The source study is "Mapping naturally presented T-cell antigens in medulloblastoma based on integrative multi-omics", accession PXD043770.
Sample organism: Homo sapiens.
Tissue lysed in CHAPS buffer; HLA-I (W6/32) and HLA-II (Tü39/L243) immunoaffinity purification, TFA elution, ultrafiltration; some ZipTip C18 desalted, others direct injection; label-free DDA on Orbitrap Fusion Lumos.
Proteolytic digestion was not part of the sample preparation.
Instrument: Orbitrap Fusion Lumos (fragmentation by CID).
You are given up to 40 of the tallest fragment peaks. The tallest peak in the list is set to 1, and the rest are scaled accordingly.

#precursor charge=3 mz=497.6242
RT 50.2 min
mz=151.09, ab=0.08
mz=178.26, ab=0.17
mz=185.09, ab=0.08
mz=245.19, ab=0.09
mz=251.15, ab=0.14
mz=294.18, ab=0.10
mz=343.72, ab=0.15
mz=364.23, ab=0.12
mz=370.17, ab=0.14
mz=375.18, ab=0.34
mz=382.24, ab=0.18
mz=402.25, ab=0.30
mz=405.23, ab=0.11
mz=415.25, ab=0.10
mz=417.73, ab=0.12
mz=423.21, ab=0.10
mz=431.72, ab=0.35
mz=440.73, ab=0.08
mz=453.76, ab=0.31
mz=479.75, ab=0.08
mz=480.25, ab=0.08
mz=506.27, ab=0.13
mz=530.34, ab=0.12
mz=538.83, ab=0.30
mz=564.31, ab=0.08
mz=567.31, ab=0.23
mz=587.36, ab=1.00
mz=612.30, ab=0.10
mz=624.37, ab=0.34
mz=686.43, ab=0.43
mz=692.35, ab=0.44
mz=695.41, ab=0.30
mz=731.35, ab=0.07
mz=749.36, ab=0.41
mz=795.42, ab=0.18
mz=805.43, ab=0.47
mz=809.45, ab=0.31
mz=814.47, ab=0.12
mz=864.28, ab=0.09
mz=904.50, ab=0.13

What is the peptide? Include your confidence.
RTFTWLVGKINR (99%)

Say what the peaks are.
y5^2+ = 294.18, y6^2+ = 343.72, y3 = 402.25, b3 = 405.23, b4 = 506.27, y4 = 530.34, y5 = 587.36, y6 = 686.43, b5 = 692.35, b6 = 805.43, b7 = 904.50
Likely also present: SPNAEIHIL [z=2] - b2 = 185.09, y2 = 245.19, b4 = 370.17, y3 = 382.24, b6 = 612.30, y5 = 624.37, y6 = 695.41, b7 = 749.36, y7 = 809.45